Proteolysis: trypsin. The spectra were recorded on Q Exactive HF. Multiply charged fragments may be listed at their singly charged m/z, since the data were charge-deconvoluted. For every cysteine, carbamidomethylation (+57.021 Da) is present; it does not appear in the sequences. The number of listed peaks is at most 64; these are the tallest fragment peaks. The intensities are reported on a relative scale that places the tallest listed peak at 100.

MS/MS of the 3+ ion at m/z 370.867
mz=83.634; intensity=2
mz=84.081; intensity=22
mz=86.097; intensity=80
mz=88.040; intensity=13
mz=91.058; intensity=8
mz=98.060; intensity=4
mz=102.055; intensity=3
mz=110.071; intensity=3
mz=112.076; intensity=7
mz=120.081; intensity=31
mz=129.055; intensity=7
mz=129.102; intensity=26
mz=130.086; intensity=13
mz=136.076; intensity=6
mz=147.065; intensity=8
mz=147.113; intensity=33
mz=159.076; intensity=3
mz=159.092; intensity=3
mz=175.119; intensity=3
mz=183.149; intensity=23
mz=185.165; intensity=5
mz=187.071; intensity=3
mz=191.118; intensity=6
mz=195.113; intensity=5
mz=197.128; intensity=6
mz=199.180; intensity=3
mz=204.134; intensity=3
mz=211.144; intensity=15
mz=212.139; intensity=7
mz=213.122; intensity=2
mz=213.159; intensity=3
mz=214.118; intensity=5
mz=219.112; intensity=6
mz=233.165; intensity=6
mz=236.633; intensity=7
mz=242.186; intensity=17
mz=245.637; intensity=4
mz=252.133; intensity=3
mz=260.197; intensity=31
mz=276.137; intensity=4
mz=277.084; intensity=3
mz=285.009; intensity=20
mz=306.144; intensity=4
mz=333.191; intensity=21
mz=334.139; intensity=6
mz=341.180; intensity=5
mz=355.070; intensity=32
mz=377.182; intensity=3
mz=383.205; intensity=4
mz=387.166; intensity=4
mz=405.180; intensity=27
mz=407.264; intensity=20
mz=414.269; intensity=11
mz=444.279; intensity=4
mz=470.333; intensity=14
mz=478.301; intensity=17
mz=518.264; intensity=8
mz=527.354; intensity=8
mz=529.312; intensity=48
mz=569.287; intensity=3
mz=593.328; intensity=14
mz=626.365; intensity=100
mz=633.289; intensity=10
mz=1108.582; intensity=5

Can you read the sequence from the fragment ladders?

The neutral mass of the precursor (m/z 370.867, 3+) is 1109.579 Da.

Reading from the C-terminal end, the y series starts at water plus a proton (19.018):
y1 147.113: +128.095 = K
y2 260.197: +113.084 = L/I
y3 407.264: +147.067 = F
y4 478.301: +71.037 = A
y5 593.328: +115.027 = D
Last y -> MH+ (whole peptide): 517.26 = an unassigned stretch

Reading from the N-terminal end, the b series starts at a proton (1.007):
b2 276.137: +275.130 = perhaps F + Q, or K + M(+15.99) (order unknown)
b3 405.180: +129.043 = E
b4 518.264: +113.084 = L/I
b5 633.289: +115.025 = D

Reading, N- to C-terminus: [gap 275.130]ELDAFLK (unresolved stretches are given as masses). Mass does not tell L from I, so L stands for either.

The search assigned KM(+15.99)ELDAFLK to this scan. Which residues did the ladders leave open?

275.130 Da is KM(+15.99), whose residues add up to 275.130.
The peptide's calculated mass is 1109.579 Da.

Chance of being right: 99%
Fragment matches: [(84.081, "K-NH3 immonium"), (86.097, "L/I immonium"), (88.040, "D immonium"), (102.055, "E immonium"), (120.081, "F immonium"), (129.102, "y1-H2O"), (130.086, "y1-NH3"), (147.113, "y1"), (204.134, "y3^2"), (212.139, "b2-CH4SO"), (242.186, "y2-H2O"), (260.197, "y2"), (276.137, "b2"), (334.139, "DAF internal"), (341.180, "b3-CH4SO"), (377.182, "a3"), (387.166, "b3-H2O"), (405.180, "b3"), (407.264, "y3"), (478.301, "y4"), (518.264, "b4"), (593.328, "y5"), (633.289, "b5")]